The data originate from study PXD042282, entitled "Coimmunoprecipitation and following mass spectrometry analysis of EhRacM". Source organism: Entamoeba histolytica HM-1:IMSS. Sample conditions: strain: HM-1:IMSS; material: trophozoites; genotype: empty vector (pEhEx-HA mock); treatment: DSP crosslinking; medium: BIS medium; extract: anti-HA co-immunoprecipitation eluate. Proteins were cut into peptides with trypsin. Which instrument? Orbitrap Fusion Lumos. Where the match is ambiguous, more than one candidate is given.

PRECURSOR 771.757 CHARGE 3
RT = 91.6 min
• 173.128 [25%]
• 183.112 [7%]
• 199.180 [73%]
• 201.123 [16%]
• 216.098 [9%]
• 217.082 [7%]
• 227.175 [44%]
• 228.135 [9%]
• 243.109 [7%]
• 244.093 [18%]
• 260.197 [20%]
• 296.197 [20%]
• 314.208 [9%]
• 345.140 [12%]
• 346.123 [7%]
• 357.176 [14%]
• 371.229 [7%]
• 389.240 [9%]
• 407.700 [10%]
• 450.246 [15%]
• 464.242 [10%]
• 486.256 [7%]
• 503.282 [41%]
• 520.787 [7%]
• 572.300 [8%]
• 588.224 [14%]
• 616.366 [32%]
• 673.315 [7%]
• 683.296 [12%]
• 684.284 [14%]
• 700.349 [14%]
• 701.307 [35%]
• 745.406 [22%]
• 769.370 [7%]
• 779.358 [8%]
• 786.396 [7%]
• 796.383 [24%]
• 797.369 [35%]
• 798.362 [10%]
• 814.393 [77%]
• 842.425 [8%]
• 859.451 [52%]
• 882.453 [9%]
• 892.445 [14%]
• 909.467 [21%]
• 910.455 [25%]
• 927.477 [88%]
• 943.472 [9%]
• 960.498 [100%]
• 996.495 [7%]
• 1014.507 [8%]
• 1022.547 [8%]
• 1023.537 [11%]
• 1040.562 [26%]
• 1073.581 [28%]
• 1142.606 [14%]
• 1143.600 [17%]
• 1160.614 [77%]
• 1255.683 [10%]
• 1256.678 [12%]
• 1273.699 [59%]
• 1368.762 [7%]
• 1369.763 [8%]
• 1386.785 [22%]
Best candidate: LLSEEQNIIISLTNEINELK (99%)
Mods: none; Monoisotopic mass: 2312.2475 Da; Matched intensity: 86%; Cleavages seen: 15 of 19; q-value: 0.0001; Source protein: Uncharacterized protein (EHI_010010, C4M0R5); Species: Entamoeba histolytica
Fragment matches: {"int LS-CO": 173.128, "int LS-H2O": 183.112, "a2": 199.180, "int LS": 201.123, "int TN": 216.098, "int SE": 217.082, "b2": 227.175, "int NI": 228.135, "int QN": 243.109, "int NE": 244.093, "y2": 260.197, "b3-H2O": 296.197, "b3": 314.208, "int TNE": 345.140, "int SEE": 346.123, "int NEI": 357.176, "y3-H2O": 371.229, "y3": 389.240, "y4-NH3": 486.256, "y4": 503.282, "y5": 616.366, "b6": 700.349, "y6": 745.406, "a7": 786.396, "b7-H2O": 796.383, "b7-NH3": 797.369, "b7": 814.393, "y7-NH3": 842.425, "y7": 859.451, "b8-H2O": 909.467, "b8-NH3": 910.455, "b8": 927.477, "y8-NH3": 943.472, "y8": 960.498, "b9-H2O": 1022.547, "b9-NH3": 1023.537, "b9": 1040.562, "y9": 1073.581, "y10-H2O": 1142.606, "y10-H2O isotope": 1143.600, "y10": 1160.614, "y11-H2O": 1255.683, "y11-NH3": 1256.678, "y11": 1273.699, "y12-H2O": 1368.762, "y12-NH3": 1369.763, "y12": 1386.785}